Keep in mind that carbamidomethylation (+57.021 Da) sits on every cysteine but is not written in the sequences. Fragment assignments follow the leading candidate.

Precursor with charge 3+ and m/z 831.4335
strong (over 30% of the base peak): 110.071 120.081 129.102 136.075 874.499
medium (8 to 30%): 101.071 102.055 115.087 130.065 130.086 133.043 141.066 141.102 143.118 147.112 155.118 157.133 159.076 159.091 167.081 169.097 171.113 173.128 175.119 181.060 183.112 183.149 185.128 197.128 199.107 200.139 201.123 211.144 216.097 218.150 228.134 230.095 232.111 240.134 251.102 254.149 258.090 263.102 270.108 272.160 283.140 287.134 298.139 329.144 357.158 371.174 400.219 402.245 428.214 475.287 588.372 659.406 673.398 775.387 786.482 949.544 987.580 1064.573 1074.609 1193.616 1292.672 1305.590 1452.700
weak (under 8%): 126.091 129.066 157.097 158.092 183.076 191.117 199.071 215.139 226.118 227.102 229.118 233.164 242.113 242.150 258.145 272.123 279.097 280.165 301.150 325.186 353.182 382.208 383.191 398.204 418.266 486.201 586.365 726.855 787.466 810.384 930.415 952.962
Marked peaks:
y1 +K	147.11
y2 +A	218.15
y4 +TV	418.27
y5 +G	475.29
y6 +L	588.37
y7 +A	659.41
y8 +Q	787.47
y9 +S	874.50
y10 +L	987.58
y11 +S	1074.61
b2 +VG	157.10
b3 +D	272.12
b4 +G	329.14
b5 +V	428.21
b10	930.42
b13 +LFD	1305.59
y1-17	130.09
y2-18	200.14
y2-17	201.12
a2	129.10
a4	301.15
a5	400.22
internal GVT-18	240.13
internal ALG	242.15
internal LGT-18	254.15
internal GVT	258.15
internal LGT	272.16
internal SQA	287.13
imm(Q)	101.07
imm(E)	102.06
imm(F)	120.08
Suggested sequence: VGDGVTGTENLFDLSLSQALGTVAK
Chance of being right: 0.99
Alternatives: none
Modifications: none | Theoretical neutral mass: 2491.2806 Da | Matched intensity: 39% | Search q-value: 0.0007 | Protein match: Coatomer subunit beta (Bma-copb-1, A0A1P6BLV5) | Organism: Brugia malayi
Further peaks fit a co-eluting peptide: LPCVEDYLSAILNR (2+, m/z 831.93): y1 175.12, b2 211.14, b3 371.17, y3 402.25, y5 586.37, y6 673.40, y7 786.48, y8 949.54, y9 1064.57, y10 1193.62

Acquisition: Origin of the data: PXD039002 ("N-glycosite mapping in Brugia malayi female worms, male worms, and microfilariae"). Species of origin: Brugia malayi. Recorded for this sample: material: microfilariae; time: microfilariae; treatment: PNGase F deglycosylation in 18O water; extract: total tryptic peptides (no enrichment). Digestion: trypsin. Mass spectrometer Q Exactive, fragmentation HCD.